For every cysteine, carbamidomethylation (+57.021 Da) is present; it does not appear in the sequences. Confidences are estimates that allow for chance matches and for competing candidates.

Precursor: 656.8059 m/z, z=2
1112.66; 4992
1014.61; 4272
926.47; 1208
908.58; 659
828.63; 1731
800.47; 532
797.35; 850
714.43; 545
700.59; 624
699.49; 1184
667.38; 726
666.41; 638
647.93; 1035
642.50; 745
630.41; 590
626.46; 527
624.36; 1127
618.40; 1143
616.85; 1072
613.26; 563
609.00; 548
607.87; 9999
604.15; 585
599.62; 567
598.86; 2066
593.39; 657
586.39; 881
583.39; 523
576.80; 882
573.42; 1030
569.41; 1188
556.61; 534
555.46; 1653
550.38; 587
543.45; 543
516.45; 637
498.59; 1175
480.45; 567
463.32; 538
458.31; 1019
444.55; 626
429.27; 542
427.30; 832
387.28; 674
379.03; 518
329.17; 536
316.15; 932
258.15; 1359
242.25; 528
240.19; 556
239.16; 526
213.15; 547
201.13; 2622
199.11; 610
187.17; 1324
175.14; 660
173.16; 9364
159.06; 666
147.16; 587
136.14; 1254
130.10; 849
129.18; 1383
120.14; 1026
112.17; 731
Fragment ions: y_1+ 147.16, y_3+ 427.30, y_6+ 797.35, y_7+ 926.47, y_9+ 1112.66, y_10++ 613.26, b_2+ 201.13, b_3+ 258.15, b_4+ 387.28, b_5+ 516.45, y_1-H2O+ 129.18, y_2-H2O+ 242.25, y_3-H3PO4+ 329.17, y_4-H3PO4+ 458.31, y_5-H3PO4+ 586.39, y_5-H2O+ 666.41, y_5-NH3+ 667.38, y_6-H3PO4+ 699.49, y_7-H3PO4+ 828.63, y_7-H2O+ 908.58, y_9-H3PO4+ 1014.61, b_3-H2O+ 240.19, a_2+ 173.16, precursor-H3PO4++ 607.87, precursor-H2O++ 647.93, y_6-H3PO4+ 13C 700.59
Likeliest peptide: SLGEEIQES(ph)LK (0.99)
Share of listed intensity explained: 62%
Measured neutral mass: 1311.597 Da
Stretches of unproven order: I6-E8, S9-L10

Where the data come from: The sample was prepared from Homo sapiens. Conditions of this sample: material: formalin-fixed paraffin-embedded brain tissue; clinical group: glioblastoma multiforme. Spectra from Orbitrap Fusion Lumos. Low-resolution MS/MS; allow 0.5 m/z on fragment masses.